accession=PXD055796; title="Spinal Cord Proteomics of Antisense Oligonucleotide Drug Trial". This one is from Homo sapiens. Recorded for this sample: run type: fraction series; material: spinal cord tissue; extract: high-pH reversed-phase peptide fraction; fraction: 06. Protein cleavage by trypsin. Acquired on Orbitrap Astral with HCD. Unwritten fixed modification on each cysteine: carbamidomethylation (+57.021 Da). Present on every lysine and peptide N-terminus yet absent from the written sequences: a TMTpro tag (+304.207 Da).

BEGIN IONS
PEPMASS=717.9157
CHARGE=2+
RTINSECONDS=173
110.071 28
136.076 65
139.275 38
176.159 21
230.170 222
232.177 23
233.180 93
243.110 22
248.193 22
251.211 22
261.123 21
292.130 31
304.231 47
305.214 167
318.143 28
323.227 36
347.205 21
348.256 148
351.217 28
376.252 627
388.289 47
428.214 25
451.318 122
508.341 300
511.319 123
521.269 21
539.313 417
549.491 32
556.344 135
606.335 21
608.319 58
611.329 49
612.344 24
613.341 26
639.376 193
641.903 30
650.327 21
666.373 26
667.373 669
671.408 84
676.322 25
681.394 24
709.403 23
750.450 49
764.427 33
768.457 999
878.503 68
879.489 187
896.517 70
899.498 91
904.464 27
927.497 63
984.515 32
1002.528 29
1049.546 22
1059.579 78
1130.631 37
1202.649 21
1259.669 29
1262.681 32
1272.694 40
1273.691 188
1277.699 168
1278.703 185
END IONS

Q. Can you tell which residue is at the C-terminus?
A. K, lysine.

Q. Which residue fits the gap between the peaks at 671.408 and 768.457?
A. Taking the difference yields 97.049, in agreement with proline (P), residue mass 97.053.

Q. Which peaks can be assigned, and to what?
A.
y1 +K	451.318
y2 +G	508.341
y3 +Y	671.408
y4 +P	768.457
y5 +Q	896.517
y6 +Y	1059.579
b1 +A	376.252
b2 +Y	539.313
b3 +Q	667.373
b4 +P	764.427
b5 +Y	927.497
b6 +G	984.515
y4-H2O	750.450
y5-NH3	879.489
a1	348.256
a2	511.319
a3	639.376
a5	899.498
prec-NH3^2	709.403
internal PY	261.123
internal YQ	292.130
internal PYG	318.143
imm. Y	136.076
intact tag	305.214

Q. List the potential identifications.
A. AYQPYGK
Est. probability: 0.99

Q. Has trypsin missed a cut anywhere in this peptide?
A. No missed sites.

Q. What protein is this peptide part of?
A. Protein kinase C alpha type (PRKCA, P17252), residues 511 to 517; number of other genes with the same peptide: 2.

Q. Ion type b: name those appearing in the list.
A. b1, b2, b3, b4, b5 and b6.

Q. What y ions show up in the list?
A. y1, y2, y3, y4, y5 and y6.